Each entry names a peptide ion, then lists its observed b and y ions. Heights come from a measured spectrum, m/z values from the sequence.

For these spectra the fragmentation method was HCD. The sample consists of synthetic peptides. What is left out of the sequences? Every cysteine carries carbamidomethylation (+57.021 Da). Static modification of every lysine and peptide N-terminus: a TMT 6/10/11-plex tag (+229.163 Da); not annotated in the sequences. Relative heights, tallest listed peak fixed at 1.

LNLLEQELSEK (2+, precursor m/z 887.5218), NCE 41
<pre>
343.254,0.50 [b1]
376.276,0.48 [y1]
457.297,1.00 [b2]
505.318,0.18 [y2]
570.381,0.59 [b3]
592.350,0.34 [y3]
683.465,0.32 [b4]
705.434,0.20 [y4]
812.508,0.27 [b5]
834.477,0.10 [y5]
940.567,0.14 [b6]
962.536,0.08 [y6]
1069.609,0.14 [b7]
1091.578,0.08 [y7]
1182.693,0.04 [b8]
1204.662,0.05 [y8]
1269.725,0.02 [b9]
1317.746,0.02 [y9]
1398.768,0.01 [b10]
1431.789,0.02 [y10]
</pre>

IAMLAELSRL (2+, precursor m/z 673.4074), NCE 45
<pre>
288.203,0.12 [y2]
343.254,0.78 [b1]
375.235,0.39 [y3]
414.291,0.75 [b2]
488.319,0.26 [y4]
545.332,1.00 [b3]
607.860,0.10 [b9++]
617.362,0.54 [y5]
658.416,0.78 [b4]
688.399,0.18 [y6]
729.453,0.66 [b5]
801.483,0.05 [y7]
858.496,0.49 [b6]
932.523,0.11 [y8]
1003.560,0.34 [y9]
</pre>

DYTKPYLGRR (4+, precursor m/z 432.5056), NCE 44
<pre>
175.119,0.86 [y1]
194.624,0.03 [y3++]
251.166,0.05 [y4++]
331.220,0.02 [y2]
332.698,0.03 [y5++]
345.197,1.00 [b1]
373.571,0.02 [y7+++]
381.224,0.19 [y6++]
388.242,0.11 [y3]
407.254,0.02 [y8+++]
461.608,0.03 [y9+++]
483.787,0.51 [b4++]
501.326,0.10 [y4]
508.260,0.43 [b2]
532.313,0.03 [b5++]
609.308,0.15 [b3]
613.845,0.07 [b6++]
664.389,0.04 [y5]
761.442,0.09 [y6]
</pre>